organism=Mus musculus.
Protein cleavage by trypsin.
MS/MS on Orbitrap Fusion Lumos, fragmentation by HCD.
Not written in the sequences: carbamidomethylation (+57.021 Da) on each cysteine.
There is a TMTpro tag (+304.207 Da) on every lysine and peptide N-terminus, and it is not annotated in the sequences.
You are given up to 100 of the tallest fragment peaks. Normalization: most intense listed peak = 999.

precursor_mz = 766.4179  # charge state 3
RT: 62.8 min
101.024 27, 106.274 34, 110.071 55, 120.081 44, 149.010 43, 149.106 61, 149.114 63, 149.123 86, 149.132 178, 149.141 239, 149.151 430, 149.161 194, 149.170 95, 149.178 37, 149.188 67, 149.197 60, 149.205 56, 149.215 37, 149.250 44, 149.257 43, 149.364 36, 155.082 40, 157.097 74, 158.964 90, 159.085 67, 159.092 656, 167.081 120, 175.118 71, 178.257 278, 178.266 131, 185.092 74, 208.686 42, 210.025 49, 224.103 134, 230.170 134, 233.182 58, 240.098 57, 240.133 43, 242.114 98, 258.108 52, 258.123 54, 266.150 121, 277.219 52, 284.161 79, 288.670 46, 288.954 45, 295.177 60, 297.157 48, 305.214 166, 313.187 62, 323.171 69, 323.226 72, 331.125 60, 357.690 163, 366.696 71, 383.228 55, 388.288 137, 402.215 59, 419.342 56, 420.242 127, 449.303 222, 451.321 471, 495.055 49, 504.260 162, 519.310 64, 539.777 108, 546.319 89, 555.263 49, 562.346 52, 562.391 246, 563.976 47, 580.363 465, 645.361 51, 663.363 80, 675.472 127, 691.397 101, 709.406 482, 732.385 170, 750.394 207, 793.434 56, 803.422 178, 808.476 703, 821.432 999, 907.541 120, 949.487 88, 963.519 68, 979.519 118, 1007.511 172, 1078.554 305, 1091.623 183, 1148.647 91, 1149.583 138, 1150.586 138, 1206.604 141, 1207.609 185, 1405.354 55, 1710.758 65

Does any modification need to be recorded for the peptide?
None to report.

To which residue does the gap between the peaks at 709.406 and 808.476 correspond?
Here the gap is 99.070, a match for valine (V) with its residue mass of 99.068.

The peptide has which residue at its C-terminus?
It is lysine (K).

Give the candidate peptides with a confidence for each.
DVGSSAWAAGPSVVEEK
ID confidence: 0.99

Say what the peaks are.
821.432 b6
808.476 y4
159.092 Imm-W
709.406 y3
451.321 y1
580.363 y2
1078.554 b8
750.394 b5
1207.609 b10 isotope
1091.623 y7
803.422 b6-H2O
1007.511 b7
732.385 b5-H2O
305.214 whole tag
1206.604 b10
1149.583 b9
1150.586 b9 isotope
224.103 internal GPS-H2O
420.242 b1
266.150 internal PSV-H2O
907.541 y5
167.081 internal PS-H2O
979.519 a7
691.397 y3-H2O
242.114 internal GPS
1148.647 y8
546.319 y7 2+
663.363 b4
284.161 internal PSV
157.097 internal VG
185.092 internal PS
519.310 b2
793.434 a6
383.228 internal PSVV
258.123 internal AW
562.346 y2-H2O
297.157 internal AAGP
155.082 internal GP

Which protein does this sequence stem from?
Serine/threonine-protein phosphatase 6 regulatory subunit 2 (Ppp6r2, Q8R3Q2), residues 708 to 724.

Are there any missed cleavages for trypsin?
The peptide contains none.

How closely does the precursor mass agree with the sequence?
Expected m/z 766.4138; deviation +5.3 ppm.